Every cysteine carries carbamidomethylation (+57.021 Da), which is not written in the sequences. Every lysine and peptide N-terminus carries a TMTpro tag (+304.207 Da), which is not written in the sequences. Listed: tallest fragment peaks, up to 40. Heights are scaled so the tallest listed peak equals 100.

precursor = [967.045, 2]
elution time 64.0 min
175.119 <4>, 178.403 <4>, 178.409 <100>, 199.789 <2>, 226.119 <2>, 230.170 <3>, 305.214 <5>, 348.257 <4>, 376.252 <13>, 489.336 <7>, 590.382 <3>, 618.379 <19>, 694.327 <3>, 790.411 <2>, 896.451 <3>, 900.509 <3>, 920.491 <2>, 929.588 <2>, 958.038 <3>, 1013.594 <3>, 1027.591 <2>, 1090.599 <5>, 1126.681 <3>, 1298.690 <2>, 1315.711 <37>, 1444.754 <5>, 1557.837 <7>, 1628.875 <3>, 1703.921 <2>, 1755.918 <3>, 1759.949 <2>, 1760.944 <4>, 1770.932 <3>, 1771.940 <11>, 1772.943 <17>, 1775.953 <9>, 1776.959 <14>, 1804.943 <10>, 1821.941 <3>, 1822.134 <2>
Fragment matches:
mz,ion
175.119,y1+ +R
694.327,y6+
920.491,y8+ +LL
1090.599,y10+ +GL
1315.711,y12+ +PQ
1444.754,y13+ +E
1557.837,y14+ +L
376.252,b1+ +A
489.336,b2+ +L
618.379,b3+ +E
900.509,b6+ +PQG
1013.594,b7+ +L
1126.681,b8+ +L
1298.690,y12-NH3+
348.257,a1+
590.382,a3+
958.038,p-H2O++
305.214,tag ion
Matches:
#1 ALEPQGLLLYNGNAR [99%]
PTMs: only the fixed ones; Monoisotopic mass: 1932.0754 Da; Explained intensity: 39%; Order taken from the database: P4-Q5, Y10-A14

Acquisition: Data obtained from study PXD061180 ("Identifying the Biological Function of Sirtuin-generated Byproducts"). Sample source (organism): Homo sapiens. Recorded for this sample: strain: HCT116; material: cell lysate; extract: soluble fraction after 48-58 °C heat gradient; multiplexed treatments: water control, O-acetyl-ADP-ribose, ADP-ribose, nicotinamide, NAD, AMP (1 mM each). The digestion used trypsin. The instrument was Orbitrap Fusion Lumos, and the fragmentation method was HCD.